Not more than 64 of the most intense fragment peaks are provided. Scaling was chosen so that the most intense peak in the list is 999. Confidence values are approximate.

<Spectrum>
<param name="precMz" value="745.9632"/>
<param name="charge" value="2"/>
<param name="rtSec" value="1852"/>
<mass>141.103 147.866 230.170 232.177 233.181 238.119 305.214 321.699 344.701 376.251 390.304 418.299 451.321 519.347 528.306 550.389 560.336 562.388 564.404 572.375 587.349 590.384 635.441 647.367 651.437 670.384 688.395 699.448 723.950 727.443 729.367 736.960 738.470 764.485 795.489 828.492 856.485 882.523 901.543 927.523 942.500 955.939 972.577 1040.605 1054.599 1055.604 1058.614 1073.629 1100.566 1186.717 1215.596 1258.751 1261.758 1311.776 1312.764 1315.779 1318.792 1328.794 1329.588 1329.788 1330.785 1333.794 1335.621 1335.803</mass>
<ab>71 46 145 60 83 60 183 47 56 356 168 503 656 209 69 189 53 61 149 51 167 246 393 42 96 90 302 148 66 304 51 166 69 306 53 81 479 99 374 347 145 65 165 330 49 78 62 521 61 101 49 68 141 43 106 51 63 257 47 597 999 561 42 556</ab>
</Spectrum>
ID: [TMTpro]-ITAHEALK[TMTpro], probability 99%
Modifications: a TMTpro tag on the N-terminus and a TMTpro tag on K8 | Explained intensity: 48% | Protein: Calcium/calmodulin-dependent protein kinase type II subunit beta (Camk2b, P28652) | Position in protein: 261-268 | Measured neutral mass: 1489.912 Da
Assignments:
  305.214 whole tag
  390.304 a1
  418.299 b1
  451.321 y1
  519.347 b2
  562.388 a3
  564.404 y2
  572.375 b3-18
  590.384 b3
  635.441 y3
  699.448 a4
  727.443 b4
  736.960 precursor-18^2
  764.485 y4
  828.492 a5
  856.485 b5
  901.543 y5
  927.523 b6
  972.577 y6
  1040.605 b7
  1073.629 y7

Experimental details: Taxon: Mus musculus. Conditions of this sample: extract: streptavidin-enriched biotinylated proteins; fraction: fraction 6. The proteins had been digested by trypsin. Fragment ions were generated by HCD.